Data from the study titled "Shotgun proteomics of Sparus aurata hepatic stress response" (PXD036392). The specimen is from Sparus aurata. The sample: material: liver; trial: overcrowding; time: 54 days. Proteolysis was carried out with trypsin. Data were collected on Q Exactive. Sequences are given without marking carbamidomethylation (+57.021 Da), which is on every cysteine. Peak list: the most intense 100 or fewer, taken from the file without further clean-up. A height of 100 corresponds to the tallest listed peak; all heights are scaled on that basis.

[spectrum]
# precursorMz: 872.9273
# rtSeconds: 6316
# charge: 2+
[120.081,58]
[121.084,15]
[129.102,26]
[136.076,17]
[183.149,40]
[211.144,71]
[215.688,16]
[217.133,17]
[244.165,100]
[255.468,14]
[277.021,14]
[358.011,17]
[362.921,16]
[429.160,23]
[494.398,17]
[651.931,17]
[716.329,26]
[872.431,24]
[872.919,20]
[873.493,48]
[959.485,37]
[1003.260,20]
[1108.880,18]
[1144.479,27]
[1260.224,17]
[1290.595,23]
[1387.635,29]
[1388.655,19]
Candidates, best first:
1. LPFPSDEPSALMTDPK: 0.90
Modified residues: none
Formula: C78H121N17O26S
Residues whose order the peaks leave open: L1-P2, S5-E7, P8-D14, P15-K16
Matched peaks: 244.165 (y2 +PK); 959.485 (y9); 1290.595 (y12 +SDE); 1387.635 (y13 +P); 211.144 (b2 +LP); 129.102 (y1-H2O); 183.149 (a2); 429.160 (int PSDE); 120.081 (Imm-F); 121.084 (Imm-F isotope)